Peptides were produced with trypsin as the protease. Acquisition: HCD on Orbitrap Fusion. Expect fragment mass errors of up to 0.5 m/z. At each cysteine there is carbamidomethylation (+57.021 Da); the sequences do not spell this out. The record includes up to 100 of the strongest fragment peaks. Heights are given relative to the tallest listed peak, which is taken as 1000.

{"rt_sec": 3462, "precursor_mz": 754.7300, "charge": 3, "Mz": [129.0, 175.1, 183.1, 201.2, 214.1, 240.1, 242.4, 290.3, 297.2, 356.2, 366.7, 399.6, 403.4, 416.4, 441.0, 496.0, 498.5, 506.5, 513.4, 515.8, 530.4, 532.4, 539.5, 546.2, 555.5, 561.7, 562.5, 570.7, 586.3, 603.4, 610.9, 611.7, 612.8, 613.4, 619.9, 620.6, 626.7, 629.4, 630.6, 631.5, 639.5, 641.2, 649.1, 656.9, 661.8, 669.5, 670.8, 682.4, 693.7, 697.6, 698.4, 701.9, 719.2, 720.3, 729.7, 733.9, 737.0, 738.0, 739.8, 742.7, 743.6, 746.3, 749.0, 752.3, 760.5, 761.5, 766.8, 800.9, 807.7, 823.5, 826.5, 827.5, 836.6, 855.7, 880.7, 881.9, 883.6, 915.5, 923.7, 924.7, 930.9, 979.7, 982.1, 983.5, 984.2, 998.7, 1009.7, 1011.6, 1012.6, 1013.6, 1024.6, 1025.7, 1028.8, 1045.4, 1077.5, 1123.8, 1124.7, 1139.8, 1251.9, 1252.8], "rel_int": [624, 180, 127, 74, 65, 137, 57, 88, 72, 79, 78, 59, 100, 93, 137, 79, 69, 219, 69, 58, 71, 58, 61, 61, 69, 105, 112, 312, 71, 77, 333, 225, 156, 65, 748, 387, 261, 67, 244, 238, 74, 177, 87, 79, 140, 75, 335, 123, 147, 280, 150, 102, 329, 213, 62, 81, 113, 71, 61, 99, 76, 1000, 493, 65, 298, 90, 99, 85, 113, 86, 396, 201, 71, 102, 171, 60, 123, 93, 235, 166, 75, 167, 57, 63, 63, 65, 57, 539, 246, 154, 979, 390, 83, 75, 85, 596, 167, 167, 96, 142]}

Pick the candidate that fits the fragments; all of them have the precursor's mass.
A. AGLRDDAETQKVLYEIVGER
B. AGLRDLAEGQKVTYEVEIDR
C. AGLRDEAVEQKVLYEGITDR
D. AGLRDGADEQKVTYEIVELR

B, i.e. AGLRDLAEGQKVTYEVEIDR. The matched b and y ions number 8 for A, 27 for B, 8 for C and 11 for D.

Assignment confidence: confident, 99%
Fragment annotation:
y8: 1024.6
b12 2+: 619.9
b2: 129.0
y9: 1123.8
prec-H2O 3+: 749.0
b8: 826.5
y8 13C: 1025.7
b13 2+: 670.8
b12-H2O 2+: 610.9
y12 2+: 719.2
b11 2+: 570.7
y6: 760.5
b7: 697.6
y10 2+: 626.7
y7: 923.7
b10 2+: 506.5
b8 13C: 827.5
y1: 175.1
y9 13C: 1124.7
b11: 1139.8
y7 13C: 924.7
b9: 883.6
b15-H2O 2+: 807.7
y3: 403.4
y10: 1251.9
y6 13C: 761.5
y2: 290.3
b17 2+: 930.9
b5: 513.4
b14 2+: 752.3
y4: 532.4
b3: 242.4